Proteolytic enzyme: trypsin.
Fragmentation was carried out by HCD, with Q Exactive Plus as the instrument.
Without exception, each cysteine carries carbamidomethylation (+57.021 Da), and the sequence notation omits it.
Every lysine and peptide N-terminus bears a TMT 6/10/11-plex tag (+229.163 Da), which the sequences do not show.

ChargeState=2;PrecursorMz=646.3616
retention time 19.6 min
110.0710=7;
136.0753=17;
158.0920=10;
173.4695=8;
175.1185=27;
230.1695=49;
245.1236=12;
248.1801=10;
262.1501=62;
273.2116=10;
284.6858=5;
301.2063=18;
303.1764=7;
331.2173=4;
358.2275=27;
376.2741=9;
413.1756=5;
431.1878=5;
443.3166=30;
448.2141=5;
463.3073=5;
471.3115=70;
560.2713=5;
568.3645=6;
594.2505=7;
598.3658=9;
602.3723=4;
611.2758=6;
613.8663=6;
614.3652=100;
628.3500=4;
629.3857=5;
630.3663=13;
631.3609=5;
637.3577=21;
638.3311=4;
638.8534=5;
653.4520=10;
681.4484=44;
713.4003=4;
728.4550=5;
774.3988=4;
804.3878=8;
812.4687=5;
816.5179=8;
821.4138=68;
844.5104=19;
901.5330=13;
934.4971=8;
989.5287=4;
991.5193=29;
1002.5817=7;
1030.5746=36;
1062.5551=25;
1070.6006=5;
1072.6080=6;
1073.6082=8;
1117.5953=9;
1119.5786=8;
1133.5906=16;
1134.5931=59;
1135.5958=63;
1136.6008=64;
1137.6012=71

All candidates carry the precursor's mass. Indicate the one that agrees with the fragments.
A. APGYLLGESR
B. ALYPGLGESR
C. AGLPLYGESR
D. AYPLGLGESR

Selected: C, AGLPLYGESR.

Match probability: 0.99
Peaks accounted for:
- 136.0753: immonium Y
- 158.0920: y1-NH3
- 175.1185: y1
- 230.1695: intact tag
- 245.1236: y2-NH3
- 262.1501: y2
- 273.2116: a1
- 301.2063: b1
- 358.2275: b2
- 431.1878: y4-NH3
- 443.3166: a3
- 448.2141: y4
- 471.3115: b3
- 560.2713: internal PLYGE
- 568.3645: b4
- 594.2505: y5-NH3
- 611.2758: y5
- 637.3577: prec-H2O^2
- 653.4520: a5
- 681.4484: b5
- 804.3878: y7-NH3
- 816.5179: a6
- 821.4138: y7
- 844.5104: b6
- 901.5330: b7
- 934.4971: y8
- 991.5193: y9
- 1002.5817: a8
- 1030.5746: b8